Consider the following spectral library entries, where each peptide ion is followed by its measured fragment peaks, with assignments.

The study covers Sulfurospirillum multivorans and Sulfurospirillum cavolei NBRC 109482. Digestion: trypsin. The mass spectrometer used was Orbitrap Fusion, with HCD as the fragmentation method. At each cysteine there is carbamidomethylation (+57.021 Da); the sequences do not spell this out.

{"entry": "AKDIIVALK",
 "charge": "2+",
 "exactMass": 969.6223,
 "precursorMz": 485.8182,
 "ions": {"110.071": 50, "120.081": 30, "129.102": [1000, "y1-H2O"], "130.086": [193, "y1-NH3"], "136.076": 178, "147.113": [289, "y1"], "169.134": 48, "173.454": 24, "175.119": 60, "183.113": [38, "b2-NH3"], "185.165": 47, "197.129": 46, "199.108": 28, "199.181": 36, "200.139": [101, "b2"], "201.123": 30, "215.139": 42, "227.103": 23, "229.118": 34, "244.166": 41, "246.181": 46, "249.160": 23, "259.093": 32, "260.197": [66, "y2"], "272.124": 30, "284.197": [26, "internal IVA"], "293.113": 43, "315.166": [59, "b3"], "331.234": [90, "y3"], "342.202": [69, "internal DII"], "369.188": 24, "379.196": 63, "399.740": 33, "422.156": 46, "428.250": [24, "b4"], "430.303": [65, "y4"], "433.187": 63, "441.271": [62, "internal DIIV"], "441.787": [28, "y8-NH3++"], "450.300": [84, "y8++"], "454.278": 24, "463.930": 37, "464.264": 28, "482.273": 34, "512.309": 87, "518.276": 47, "531.289": 43, "543.387": [71, "y5"], "546.271": 77, "548.261": 41, "558.807": 27, "590.806": 37, "602.352": 51, "610.368": 44, "617.354": 36, "656.472": [71, "y6"], "660.332": 32, "674.366": 34, "695.286": 29, "711.441": [31, "b7"], "745.459": 60, "757.385": 48, "771.499": [352, "y7"], "780.415": 71}}
Certainty: 99%

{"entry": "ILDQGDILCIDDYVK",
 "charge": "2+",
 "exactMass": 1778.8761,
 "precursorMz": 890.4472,
 "ions": {"110.071": 148, "120.081": 110, "129.102": [245, "y1-H2O"], "130.086": [98, "y1-NH3"], "133.061": 106, "136.076": [308, "Imm-Y"], "147.113": [239, "y1"], "173.453": 130, "186.087": [71, "internal QG"], "199.181": [1000, "a2"], "201.123": [99, "internal LD-CO"], "227.066": 63, "227.175": [568, "b2"], "229.118": [107, "internal LD"], "244.093": [311, "internal DQ"], "246.181": [128, "y2"], "274.122": [72, "internal LC"], "284.088": 58, "286.140": [76, "internal GDI"], "299.171": 73, "301.114": [184, "internal DQG"], "342.202": [336, "b3"], "357.177": [114, "internal LDQ"], "359.229": 159, "369.177": 142, "381.104": 59, "394.125": [55, "internal DDY"], "397.172": 126, "399.115": 136, "399.224": [85, "internal GDIL"], "409.245": [196, "y3"], "414.198": [103, "internal LDQG"], "416.141": [306, "internal DQGD"], "470.261": [74, "b4"], "494.189": 70, "501.231": 75, "504.176": [91, "internal CIDD"], "510.256": [112, "b5-NH3"], "511.215": 76, "512.199": 78, "524.272": [242, "y4"], "527.283": [81, "b5"], "529.226": 176, "579.278": 55, "607.273": 62, "614.315": [59, "a6"], "624.300": [124, "b6-H2O"], "625.280": [58, "b6-NH3"], "639.299": [404, "y5"], "642.310": [290, "b6"], "667.240": 78, "710.843": [100, "y12-H2O++"], "737.385": [71, "b7-H2O"], "752.384": [303, "y6"], "755.395": [118, "b7"], "912.414": [843, "y7"], "1025.498": [930, "y8"], "1056.057": 77, "1138.582": [320, "y9"], "1253.610": [180, "y10"], "1310.631": [588, "y11"], "1421.664": [109, "y12-NH3"], "1438.689": [77, "y12"], "1553.716": [290, "y13"]}}
Certainty: 99%